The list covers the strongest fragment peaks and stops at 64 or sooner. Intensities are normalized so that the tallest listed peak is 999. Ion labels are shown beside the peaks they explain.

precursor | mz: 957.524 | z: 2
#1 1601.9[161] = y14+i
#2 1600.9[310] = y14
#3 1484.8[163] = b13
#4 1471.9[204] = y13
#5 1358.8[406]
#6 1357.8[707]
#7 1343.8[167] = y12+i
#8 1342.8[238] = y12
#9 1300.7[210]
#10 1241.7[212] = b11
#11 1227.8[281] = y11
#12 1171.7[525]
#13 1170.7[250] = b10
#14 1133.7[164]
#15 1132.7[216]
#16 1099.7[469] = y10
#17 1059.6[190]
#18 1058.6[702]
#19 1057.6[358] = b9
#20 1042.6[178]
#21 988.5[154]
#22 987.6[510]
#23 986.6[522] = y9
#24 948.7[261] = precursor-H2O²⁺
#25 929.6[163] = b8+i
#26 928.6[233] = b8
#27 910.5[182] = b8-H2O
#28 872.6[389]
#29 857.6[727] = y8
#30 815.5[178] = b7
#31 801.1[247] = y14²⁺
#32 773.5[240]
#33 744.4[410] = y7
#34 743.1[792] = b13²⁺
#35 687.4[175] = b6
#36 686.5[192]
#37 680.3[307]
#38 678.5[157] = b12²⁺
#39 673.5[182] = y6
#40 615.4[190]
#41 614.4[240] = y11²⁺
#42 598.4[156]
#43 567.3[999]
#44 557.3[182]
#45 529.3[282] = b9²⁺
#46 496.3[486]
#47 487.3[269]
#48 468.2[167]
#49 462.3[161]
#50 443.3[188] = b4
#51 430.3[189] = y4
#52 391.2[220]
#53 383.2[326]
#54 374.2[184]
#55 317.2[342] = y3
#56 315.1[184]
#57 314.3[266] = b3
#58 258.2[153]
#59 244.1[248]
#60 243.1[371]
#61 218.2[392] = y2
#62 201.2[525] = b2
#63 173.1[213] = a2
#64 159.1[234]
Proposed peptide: SLLEEDKLELANELVAK
Probability correct: 0.99
Elemental formula: C84H144N20O30; Calculated monoisotopic mass: 1913.0357 Da; Observed mass: 1913.033 Da; Order not fixed by the main ion series: S1-L2, A16-K17

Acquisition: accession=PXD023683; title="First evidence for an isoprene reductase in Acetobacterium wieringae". Conditions of this sample: organism: enrichment culture (Acetobacterium wieringae and Comamonas sp.); material: cells; medium: H2/bicarbonate minimal medium; treatment: no isoprene; time: 10 days. Proteolytic enzyme: trypsin. Spectra from Orbitrap Fusion Lumos, fragmentation method HCD. Expect fragment mass errors of up to 0.5 m/z.